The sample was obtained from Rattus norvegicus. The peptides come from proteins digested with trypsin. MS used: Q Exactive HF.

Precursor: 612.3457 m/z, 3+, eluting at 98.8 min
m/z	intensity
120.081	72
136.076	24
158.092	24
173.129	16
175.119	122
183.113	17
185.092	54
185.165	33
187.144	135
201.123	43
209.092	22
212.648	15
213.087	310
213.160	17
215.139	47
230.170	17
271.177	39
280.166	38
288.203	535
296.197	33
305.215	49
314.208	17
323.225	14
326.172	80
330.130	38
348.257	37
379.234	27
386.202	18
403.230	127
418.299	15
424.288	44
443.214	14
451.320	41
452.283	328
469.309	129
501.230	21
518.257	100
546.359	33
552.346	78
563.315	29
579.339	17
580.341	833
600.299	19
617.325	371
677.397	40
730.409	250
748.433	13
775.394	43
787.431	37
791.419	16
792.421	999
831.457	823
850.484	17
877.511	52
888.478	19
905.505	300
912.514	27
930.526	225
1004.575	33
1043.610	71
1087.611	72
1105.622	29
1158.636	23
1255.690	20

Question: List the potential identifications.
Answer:
1) (+304.21)-FQPDLVTIVDDLR (99%)

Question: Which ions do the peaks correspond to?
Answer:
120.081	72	Imm-F
136.076	24	?
158.092	24	y1-NH3+
173.129	16	internal VT-CO
175.119	122	y1+
183.113	17	internal VT-H2O
185.092	54	internal PD-CO
185.165	33	internal LV-CO
187.144	135	internal TI-CO
201.123	43	internal VT
209.092	22	?
212.648	15	?
213.087	310	internal PD
213.160	17	internal LV
215.139	47	internal TI
230.170	17	?
271.177	39	y2-NH3+
280.166	38	?
288.203	535	y2+
296.197	33	internal LVT-H2O
305.215	49	intact tag
314.208	17	internal LVT
323.225	14	?
326.172	80	internal PDL
330.130	38	internal VDD
348.257	37	?
379.234	27	?
386.202	18	y3-NH3+
403.230	127	y3+
418.299	15	?
424.288	44	a1+
443.214	14	internal IVDD
451.320	41	?
452.283	328	b1+
469.309	129	?
501.230	21	y4-NH3+
518.257	100	y4+
546.359	33	?
552.346	78	a2+
563.315	29	b2-NH3+
579.339	17	?
580.341	833	b2+
600.299	19	y5-NH3+
617.325	371	y5+
677.397	40	b3+
730.409	250	y6+
748.433	13	?
775.394	43	b4-NH3+
787.431	37	?
791.419	16	?
792.421	999	b4+
831.457	823	y7+
850.484	17	?
877.511	52	a5+
888.478	19	b5-NH3+
905.505	300	b5+
912.514	27	y8-H2O+
930.526	225	y8+
1004.575	33	b6+
1043.610	71	y9+
1087.611	72	b7-H2O+
1105.622	29	b7+
1158.636	23	y10+
1255.690	20	y11+

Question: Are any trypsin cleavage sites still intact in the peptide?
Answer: Count: 0.

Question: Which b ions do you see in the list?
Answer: b1, b2, b3, b4, b5, b6 and b7.

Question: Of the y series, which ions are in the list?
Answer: y1, y2, y3, y4, y5, y6, y7, y8, y9, y10 and y11.

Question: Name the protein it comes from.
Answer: ubiquitinyl hydrolase 1 (Usp24, A0A8I6A2B7), residues 372 to 384.